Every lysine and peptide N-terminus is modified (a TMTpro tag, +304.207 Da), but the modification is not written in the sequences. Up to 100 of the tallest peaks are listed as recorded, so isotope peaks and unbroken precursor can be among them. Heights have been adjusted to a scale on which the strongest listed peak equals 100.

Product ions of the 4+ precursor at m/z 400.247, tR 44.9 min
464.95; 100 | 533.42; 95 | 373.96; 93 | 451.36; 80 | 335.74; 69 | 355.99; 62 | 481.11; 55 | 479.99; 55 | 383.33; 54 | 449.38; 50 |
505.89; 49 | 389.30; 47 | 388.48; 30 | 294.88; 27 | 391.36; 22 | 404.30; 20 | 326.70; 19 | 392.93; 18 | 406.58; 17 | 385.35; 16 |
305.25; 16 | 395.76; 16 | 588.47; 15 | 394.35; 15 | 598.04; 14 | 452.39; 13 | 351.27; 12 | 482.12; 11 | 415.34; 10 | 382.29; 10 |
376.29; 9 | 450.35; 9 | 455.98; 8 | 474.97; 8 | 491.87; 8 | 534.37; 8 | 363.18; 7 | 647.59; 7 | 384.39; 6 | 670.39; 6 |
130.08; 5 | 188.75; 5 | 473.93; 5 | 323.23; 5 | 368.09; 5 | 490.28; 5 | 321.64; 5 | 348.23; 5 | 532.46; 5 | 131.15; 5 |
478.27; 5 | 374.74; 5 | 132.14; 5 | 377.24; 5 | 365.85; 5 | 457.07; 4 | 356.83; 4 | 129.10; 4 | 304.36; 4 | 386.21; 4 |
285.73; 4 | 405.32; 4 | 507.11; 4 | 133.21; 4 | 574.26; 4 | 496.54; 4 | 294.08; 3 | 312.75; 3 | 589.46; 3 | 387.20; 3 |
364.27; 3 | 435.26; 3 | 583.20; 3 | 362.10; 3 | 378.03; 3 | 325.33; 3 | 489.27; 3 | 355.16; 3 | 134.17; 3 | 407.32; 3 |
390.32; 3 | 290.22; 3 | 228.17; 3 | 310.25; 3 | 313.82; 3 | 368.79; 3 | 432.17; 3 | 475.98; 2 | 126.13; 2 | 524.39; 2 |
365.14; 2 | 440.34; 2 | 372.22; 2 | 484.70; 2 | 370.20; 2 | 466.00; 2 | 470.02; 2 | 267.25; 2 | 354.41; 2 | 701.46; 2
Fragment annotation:
- y1, 451.36
- y2, 588.47
- y2++, 294.88
- y3, 701.46
- y3++, 351.27
- y4++, 415.34
- y5++, 464.95
- y6+++, 355.99
- y7++, 598.04
- b1, 404.30
- b3, 670.39
- b3++, 335.74
- b4++, 385.35
- b5++, 449.38
- b6++, 505.89
- b7+++, 383.33
- a1 or b4-H2O++, 376.29
- b2 or y6++, 533.42
- b1 M+1, 405.32
- y1 M+1, 452.39
- y2 M+1, 589.46
Best hit: VEHVQLHK
Conf.: probable, 95%
Modifications: only the fixed ones | Theoretical neutral mass: 1596.9597 Da | Share of listed intensity explained: 51% | Observed mass: 1596.959 Da | Order not fixed by the main ion series: none

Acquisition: Sample from Drosophila melanogaster. Experimental condition: material: larval brain; extract: streptavidin pull-down of biotinylated proteins. The digestion used trypsin. Instrument: Orbitrap Fusion Lumos; fragmentation: CID. Low-resolution MS/MS; allow 0.5 m/z on fragment masses.